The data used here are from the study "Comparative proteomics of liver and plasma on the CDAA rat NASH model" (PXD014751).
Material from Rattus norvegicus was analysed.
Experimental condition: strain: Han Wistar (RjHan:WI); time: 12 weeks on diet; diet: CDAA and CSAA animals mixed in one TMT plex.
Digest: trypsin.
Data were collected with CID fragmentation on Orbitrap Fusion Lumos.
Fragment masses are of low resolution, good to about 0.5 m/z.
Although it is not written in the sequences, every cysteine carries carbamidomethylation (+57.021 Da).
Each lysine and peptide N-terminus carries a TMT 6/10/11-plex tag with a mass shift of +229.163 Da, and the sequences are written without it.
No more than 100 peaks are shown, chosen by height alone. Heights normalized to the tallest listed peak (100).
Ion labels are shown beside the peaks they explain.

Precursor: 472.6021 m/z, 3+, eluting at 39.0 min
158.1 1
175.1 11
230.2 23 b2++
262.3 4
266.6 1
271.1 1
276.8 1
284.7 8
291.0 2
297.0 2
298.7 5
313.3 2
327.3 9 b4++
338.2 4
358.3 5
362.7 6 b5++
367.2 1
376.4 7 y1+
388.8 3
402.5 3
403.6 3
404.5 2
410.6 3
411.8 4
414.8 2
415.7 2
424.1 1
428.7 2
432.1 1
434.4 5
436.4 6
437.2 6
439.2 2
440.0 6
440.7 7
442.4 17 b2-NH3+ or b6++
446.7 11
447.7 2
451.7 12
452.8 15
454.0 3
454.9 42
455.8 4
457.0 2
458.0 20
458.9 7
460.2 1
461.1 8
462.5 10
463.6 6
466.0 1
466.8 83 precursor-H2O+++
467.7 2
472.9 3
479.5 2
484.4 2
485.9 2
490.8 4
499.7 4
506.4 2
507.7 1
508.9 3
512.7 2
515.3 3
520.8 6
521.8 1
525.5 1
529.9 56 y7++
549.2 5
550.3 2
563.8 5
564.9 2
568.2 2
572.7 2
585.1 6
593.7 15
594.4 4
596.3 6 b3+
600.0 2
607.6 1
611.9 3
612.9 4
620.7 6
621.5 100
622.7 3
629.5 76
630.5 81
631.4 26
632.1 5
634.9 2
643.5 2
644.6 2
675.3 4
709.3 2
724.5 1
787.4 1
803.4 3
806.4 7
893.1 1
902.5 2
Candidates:
  QTHGACRK	secure, 99%
Modified residues: only the fixed ones
Formula: C53[13C]8H104N18[15N]2O16S
Theoretical neutral mass: 1414.7869 Da
Precursor mass error: -1.7 ppm
Intensity explained: 24%
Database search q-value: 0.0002
Source protein: Serine beta-lactamase-like protein LACTB, mitochondrial (Lactb, D3ZFJ6)
Position in protein: 474-481
Measured neutral mass: 1414.784 Da